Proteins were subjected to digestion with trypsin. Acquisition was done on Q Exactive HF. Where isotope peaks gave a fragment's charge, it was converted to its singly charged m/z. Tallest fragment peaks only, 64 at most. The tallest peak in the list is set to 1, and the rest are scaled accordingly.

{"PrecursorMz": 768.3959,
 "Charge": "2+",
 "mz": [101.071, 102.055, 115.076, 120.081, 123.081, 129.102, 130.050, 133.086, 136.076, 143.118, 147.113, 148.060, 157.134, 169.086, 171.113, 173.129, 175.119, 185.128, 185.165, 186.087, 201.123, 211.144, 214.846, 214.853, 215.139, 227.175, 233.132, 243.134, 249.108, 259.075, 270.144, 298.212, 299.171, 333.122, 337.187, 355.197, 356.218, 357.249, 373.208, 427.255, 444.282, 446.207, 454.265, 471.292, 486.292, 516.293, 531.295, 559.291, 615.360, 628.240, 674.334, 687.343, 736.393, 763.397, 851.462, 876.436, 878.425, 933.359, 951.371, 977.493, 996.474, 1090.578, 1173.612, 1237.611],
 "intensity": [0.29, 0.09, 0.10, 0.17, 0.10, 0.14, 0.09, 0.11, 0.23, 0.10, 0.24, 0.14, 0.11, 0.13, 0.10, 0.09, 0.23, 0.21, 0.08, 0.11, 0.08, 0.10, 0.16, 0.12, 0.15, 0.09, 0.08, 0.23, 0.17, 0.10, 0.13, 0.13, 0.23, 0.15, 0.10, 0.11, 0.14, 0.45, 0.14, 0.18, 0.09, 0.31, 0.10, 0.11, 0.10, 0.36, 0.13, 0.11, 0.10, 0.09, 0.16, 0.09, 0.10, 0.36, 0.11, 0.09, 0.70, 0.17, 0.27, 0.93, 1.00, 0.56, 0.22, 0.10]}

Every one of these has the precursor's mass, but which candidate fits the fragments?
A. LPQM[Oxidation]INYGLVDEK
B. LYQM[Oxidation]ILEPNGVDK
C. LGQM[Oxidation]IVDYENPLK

Option C: LGQM[Oxidation]IVDYENPLK.

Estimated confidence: 0.99
Fragment matches: 101.07 Imm-Q, 102.06 Imm-E, 129.10 y1-H2O, 136.08 Imm-Y, 143.12 a2, 147.11 y1, 171.11 b2, 299.17 b3, 333.12 int. GQM[Oxidation], 357.25 y3, 446.21 b4, 454.27 y4-NH3, 471.29 y4, 531.30 a5, 559.29 b5, 674.33 y11-H2O²⁺, 736.39 prec-CH4SO²⁺, 763.40 y6, 878.43 y7, 977.49 y8, 1090.58 y9, 1173.61 y10-CH4SO, 1237.61 y10